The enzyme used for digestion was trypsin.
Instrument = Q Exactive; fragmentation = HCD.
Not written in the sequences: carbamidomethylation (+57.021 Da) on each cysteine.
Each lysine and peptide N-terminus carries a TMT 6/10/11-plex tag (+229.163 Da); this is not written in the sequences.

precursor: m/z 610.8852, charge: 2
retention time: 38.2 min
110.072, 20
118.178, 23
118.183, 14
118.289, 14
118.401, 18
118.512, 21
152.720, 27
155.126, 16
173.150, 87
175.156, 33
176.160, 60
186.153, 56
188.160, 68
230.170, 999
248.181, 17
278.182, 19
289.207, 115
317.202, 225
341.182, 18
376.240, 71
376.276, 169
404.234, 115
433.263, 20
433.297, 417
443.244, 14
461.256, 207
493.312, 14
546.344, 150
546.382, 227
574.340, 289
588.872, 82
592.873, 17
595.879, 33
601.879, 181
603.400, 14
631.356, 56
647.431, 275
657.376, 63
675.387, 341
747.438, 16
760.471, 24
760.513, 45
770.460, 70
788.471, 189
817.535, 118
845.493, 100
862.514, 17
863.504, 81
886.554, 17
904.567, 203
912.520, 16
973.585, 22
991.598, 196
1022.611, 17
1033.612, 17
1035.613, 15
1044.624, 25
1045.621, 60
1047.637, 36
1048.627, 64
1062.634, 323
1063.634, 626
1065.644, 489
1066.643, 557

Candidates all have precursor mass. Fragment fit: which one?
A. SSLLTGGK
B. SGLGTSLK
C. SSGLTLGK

Best fit: C
Matched fragment ions of the b and y series: 8 for A, 4 for B and 14 for C.

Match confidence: 99%
Peaks accounted for: 230.170 tag ion; 289.207 a1; 317.202 b1; 376.240 a2; 376.276 y1; 404.234 b2; 433.263 a3; 433.297 y2; 443.244 b3-18; 461.256 b3; 546.344 a4; 546.382 y3; 574.340 b4; 601.879 p-18^2; 647.431 y4; 657.376 b5-18; 675.387 b5; 760.513 y5; 770.460 b6-18; 788.471 b6; 817.535 y6; 845.493 b7; 886.554 y7-18; 904.567 y7